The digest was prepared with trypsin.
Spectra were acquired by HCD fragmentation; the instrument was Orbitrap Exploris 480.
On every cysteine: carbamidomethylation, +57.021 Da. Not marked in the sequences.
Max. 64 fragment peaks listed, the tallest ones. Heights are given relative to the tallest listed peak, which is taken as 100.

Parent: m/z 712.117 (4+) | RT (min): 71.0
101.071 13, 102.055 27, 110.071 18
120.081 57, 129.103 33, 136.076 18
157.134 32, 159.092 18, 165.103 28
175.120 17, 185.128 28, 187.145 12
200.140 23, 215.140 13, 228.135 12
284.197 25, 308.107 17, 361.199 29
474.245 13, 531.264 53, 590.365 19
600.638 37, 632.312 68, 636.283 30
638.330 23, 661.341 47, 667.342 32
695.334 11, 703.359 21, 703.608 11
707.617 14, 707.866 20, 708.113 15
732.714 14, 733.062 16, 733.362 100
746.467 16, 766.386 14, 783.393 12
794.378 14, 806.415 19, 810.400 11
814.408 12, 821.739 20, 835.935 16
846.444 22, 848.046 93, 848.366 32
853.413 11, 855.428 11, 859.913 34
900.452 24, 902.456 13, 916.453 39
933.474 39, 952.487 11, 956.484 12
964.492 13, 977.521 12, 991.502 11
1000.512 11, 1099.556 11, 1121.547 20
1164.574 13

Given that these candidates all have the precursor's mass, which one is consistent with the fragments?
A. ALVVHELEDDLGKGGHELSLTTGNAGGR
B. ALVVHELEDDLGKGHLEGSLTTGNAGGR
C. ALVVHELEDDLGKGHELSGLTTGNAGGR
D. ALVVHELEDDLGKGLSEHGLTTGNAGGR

A

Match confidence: very high, 99%
Fragment ions: [(733.362, "y(8)+"), (632.312, "y(7)+"), (531.264, "y(6)+"), (916.453, "y(10)-NH3+"), (933.474, "y(10)+"), (600.638, "b(17)+++"), (667.342, "b(19)+++"), (157.134, "a(2)+"), (185.128, "b(2)+"), (102.055, "imm(E)"), (284.197, "b(3)+"), (900.452, "b(17)++"), (638.330, "b(18)+++"), (846.444, "y(9)+"), (707.866, "p-NH3++++"), (821.739, "y(24)+++"), (1121.547, "b(10)+"), (806.415, "y(17)++"), (110.071, "imm(H)"), (175.120, "y(1)+"), (835.935, "b(16)++"), (708.113, "p-NH3++++ isotope"), (707.617, "p-H2O++++"), (215.140, "int(LT)"), (474.245, "y(5)+"), (187.145, "int(LT-CO)"), (991.502, "b(19)-H2O++"), (1000.512, "b(19)++"), (695.334, "y(21)+++")]